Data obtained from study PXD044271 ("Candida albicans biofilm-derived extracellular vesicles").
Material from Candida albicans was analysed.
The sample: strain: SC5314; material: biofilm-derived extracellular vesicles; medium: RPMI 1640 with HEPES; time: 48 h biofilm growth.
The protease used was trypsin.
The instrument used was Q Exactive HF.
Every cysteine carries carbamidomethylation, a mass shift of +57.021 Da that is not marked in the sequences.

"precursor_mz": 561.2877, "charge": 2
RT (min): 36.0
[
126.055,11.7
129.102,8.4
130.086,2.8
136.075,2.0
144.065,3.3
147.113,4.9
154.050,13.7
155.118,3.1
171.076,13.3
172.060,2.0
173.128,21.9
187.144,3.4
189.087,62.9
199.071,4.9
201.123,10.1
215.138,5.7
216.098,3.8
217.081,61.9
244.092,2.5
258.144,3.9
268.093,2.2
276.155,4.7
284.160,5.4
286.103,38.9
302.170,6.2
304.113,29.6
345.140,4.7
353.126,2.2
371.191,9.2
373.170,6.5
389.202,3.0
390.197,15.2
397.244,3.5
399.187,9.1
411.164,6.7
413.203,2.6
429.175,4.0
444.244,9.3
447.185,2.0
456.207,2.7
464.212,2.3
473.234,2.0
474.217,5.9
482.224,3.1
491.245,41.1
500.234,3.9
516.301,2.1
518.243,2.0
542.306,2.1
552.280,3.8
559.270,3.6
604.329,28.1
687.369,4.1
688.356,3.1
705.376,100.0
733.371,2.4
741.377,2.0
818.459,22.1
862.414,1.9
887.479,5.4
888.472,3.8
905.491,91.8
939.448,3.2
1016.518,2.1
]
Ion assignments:
y(1): 147.113
y(2): 276.155
y(3): 390.197
y(4): 491.245
y(5): 604.329
y(6): 705.376
y(7): 818.459
y(8): 905.491
b(2): 217.081
b(3): 304.113
b(5): 518.243
y(1)-18: 129.102
y(1)-17: 130.086
y(2)-18: 258.144
y(3)-17: 373.170
y(4)-18: 473.234
y(4)-17: 474.217
y(6)-18: 687.369
y(6)-17: 688.356
y(8)-18: 887.479
y(8)-17: 888.472
y(8)-18^2+: 444.244
y(9)-18: 1016.518
b(2)-18: 199.071
b(3)-18: 286.103
b(4)-18: 399.187
b(5)-18: 500.234
a(2): 189.087
precursor-18^2+: 552.280
int(SI-28): 173.128
int(IT-28): 187.144
int(SI): 201.123
int(IT): 215.138
int(TN): 216.098
int(NE): 244.092
int(SIT-18): 284.160
int(SIT): 302.170
int(TNE): 345.140
Candidate sequences:
1. SESITITNEK (confidence 0.99)
Chemical formula: C46H80N12O20
Precursor mass error: -0.3 ppm
Matched intensity: 85%
Bond coverage: 8 of 9
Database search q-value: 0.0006
Protein: Endoplasmic reticulum chaperone BIP (KAR2, A0A1D8PG96)
Position in protein: 540-549
Species: Candida albicans
Precursor neutral mass: 1120.561 Da